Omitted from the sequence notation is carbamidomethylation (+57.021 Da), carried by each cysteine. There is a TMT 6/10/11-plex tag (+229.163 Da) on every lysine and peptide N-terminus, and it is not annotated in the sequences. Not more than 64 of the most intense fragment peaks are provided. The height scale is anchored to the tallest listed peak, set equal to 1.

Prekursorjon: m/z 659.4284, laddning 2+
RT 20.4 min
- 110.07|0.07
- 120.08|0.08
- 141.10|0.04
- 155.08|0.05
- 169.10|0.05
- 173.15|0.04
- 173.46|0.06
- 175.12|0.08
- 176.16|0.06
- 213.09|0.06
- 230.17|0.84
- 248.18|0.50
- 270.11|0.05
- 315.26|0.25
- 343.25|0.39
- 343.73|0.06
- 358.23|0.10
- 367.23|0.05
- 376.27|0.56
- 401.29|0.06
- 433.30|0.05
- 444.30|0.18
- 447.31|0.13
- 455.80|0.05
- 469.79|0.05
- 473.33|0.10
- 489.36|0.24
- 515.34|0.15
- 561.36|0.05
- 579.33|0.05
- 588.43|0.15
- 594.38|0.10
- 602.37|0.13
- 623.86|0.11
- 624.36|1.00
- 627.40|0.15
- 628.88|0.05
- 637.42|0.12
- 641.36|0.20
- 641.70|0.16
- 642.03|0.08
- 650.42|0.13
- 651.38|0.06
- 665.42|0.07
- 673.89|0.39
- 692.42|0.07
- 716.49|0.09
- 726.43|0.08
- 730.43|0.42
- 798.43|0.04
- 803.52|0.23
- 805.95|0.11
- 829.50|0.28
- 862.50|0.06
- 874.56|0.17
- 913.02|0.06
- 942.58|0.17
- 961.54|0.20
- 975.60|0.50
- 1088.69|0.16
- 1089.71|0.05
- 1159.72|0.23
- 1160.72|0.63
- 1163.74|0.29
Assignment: ITASQVLK
ID confidence: secure
Formula: C54[13C]8H110N12[15N]2O16; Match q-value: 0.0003; From protein: non-specific serine/threonine protein kinase (CTHT_0023200, G0S4Q9); Position in protein: 448-455; Taxon: Chaetomium thermophilum; Measured neutral mass: 1316.842 Da
Fragment ions: 230.17 is whole tag, 315.26 is a1, 343.25 is b1, 376.27 is y1, 444.30 is b2, 489.36 is y2, 515.34 is b3, 588.43 is y3, 602.37 is b4, 650.42 is parent-H2O²⁺, 716.49 is y4, 730.43 is b5, 803.52 is y5, 829.50 is b6, 874.56 is y6, 942.58 is b7, 975.60 is y7

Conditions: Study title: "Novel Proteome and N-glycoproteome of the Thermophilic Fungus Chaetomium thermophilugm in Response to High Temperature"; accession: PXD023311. The sample comes from Thermochaetoides thermophila. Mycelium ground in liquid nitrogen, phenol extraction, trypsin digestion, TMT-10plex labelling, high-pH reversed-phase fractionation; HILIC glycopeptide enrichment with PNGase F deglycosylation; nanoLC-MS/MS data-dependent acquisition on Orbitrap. Conditions of this sample: strain: CGMCC 3.17990; material: mycelium; medium: CCM medium; time: 3 days growth; temperature: 30, 50 and 55 °C mixed in one TMT set; fraction: 4. The proteins were cleaved with trypsin. MS instrument: Q Exactive Plus | fragmentation: HCD.